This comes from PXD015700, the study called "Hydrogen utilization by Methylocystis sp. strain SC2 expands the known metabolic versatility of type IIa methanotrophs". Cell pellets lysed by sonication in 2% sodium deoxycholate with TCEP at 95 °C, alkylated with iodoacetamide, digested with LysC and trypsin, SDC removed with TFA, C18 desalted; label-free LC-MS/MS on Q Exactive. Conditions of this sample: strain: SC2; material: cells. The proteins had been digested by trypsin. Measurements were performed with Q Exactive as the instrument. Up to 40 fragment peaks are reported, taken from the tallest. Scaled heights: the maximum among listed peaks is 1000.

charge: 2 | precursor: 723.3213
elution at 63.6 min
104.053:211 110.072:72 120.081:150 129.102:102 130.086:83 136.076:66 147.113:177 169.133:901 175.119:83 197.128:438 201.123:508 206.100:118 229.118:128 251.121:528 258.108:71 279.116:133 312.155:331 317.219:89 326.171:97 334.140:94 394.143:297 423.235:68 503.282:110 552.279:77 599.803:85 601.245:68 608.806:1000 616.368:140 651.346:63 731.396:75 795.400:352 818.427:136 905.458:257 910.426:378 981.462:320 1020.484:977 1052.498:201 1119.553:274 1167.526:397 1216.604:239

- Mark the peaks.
  251.121 a2, 1167.526 y11, 910.426 y8, 795.400 y7, 981.462 y9, 394.143 b3, 104.053 immonium M, 1052.498 y10, 120.081 immonium F, 279.116 b2, 334.140 FDA internal, 175.119 y1, 552.279 y4, 258.108 DAA internal, 423.235 y3, 651.346 y5

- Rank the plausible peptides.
  MFDAADGSVEFTR
Assignment confidence: 99%
Also possible: none found
Probably co-isolated: DLPVDSSDLGEAVK, 2+, precursor 722.86. Ions: 147.113 y1, 229.118 b2, 317.219 y3, 326.171 b3, 503.282 y5, 616.368 y6, 731.396 y7, 818.427 y8, 905.458 y9, 1020.484 y10, 1119.553 y11, 1216.604 y12